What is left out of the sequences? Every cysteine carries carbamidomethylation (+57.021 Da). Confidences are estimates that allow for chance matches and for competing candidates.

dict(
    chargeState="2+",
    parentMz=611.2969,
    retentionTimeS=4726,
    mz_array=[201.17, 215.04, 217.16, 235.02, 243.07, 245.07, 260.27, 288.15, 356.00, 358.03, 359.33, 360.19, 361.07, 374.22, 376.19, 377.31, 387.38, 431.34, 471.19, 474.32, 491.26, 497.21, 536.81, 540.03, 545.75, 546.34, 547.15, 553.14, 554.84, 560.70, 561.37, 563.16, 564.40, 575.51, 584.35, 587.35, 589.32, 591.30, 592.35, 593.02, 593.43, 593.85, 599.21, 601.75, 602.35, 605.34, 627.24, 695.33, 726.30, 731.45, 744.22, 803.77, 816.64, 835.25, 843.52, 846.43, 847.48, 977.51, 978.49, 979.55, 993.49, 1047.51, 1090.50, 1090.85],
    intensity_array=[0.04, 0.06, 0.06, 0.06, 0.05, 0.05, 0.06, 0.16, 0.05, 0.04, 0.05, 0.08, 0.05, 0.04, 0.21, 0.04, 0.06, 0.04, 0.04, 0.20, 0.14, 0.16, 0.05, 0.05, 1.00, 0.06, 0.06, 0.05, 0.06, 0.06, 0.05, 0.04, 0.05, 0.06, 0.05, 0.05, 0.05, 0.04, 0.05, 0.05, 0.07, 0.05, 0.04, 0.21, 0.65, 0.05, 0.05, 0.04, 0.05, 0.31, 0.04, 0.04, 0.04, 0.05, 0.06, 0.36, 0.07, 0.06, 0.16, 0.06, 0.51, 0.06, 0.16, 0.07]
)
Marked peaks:
* 288.15 = y2 +LR
* 387.38 = y3 +V
* 474.32 = y4 +S
* 731.45 = y6 +EQ
* 846.43 = y7 +D
* 993.49 = y8 +F
* 497.21 = y8(2+)
* 1090.50 = y9 +P
* 545.75 = y9(2+)
* 376.19 = b3 +MPF
* 491.26 = b4 +D
* 835.25 = b7 +EQS
* 1047.51 = b9 +VL
* 584.35 = y5-H2O
* 201.17 = a2
* 377.31 = b3 isotope
* 847.48 = y7 isotope
Peptide candidates:
1. MPFDEQSVLR (near certain)
Modified residues: none
Molecular formula: C53H84N14O17S
Calculated monoisotopic mass: 1220.5860 Da
Share of listed intensity explained: 52%
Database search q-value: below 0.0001
Residues whose order the peaks leave open: E5-Q6

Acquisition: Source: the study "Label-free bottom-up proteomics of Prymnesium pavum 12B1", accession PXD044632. Biological source: Prymnesium parvum. Experimental condition: strain: 12B1; material: lyophilized cell pellet; extract: tryptic peptides (urea/SDS lysate). Protease for the digest: trypsin. The fragmentation method was CID, and the measurements were made on Orbitrap Fusion. Fragment m/z values are accurate only to about 0.5.